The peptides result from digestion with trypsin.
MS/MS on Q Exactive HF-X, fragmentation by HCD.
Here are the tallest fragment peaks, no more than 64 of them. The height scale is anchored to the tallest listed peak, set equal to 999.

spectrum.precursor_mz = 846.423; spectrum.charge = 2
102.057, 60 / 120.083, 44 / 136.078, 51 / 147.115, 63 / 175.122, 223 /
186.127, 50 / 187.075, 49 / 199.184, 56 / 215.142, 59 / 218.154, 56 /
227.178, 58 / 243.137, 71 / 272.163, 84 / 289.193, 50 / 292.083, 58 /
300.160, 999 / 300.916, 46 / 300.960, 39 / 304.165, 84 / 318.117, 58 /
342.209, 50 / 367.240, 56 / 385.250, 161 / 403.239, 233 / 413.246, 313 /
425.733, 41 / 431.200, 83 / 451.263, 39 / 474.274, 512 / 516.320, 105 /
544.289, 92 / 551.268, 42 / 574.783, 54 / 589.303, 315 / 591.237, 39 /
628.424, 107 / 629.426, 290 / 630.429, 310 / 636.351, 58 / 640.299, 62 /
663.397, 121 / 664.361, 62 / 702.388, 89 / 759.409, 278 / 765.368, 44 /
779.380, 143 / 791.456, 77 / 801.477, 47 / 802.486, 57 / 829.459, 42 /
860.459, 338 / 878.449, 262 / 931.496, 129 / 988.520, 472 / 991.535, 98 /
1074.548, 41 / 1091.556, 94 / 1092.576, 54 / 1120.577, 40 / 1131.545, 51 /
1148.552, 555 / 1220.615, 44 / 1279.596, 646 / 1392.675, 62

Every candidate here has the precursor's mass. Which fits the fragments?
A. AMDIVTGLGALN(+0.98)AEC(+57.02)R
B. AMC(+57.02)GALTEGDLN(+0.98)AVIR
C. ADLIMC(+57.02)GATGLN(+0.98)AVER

ADLIMC(+57.02)GATGLN(+0.98)AVER, candidate C.

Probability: 99%
Annotated peaks:
* 102.057 = immonium E
* 175.122 = y1
* 187.075 = b2
* 199.184 = int LI-CO
* 227.178 = int LI
* 272.163 = a3
* 292.083 = int MC(+57.02)
* 300.160 = b3
* 304.165 = y2
* 342.209 = int DLI
* 385.250 = a4
* 403.239 = y3
* 413.246 = b4
* 474.274 = y4
* 544.289 = b5
* 574.783 = y11++
* 589.303 = y5
* 640.299 = y12++
* 702.388 = y6
* 759.409 = y7
* 860.459 = y8
* 931.496 = y9
* 988.520 = y10
* 1148.552 = y11
* 1279.596 = y12
* 1392.675 = y13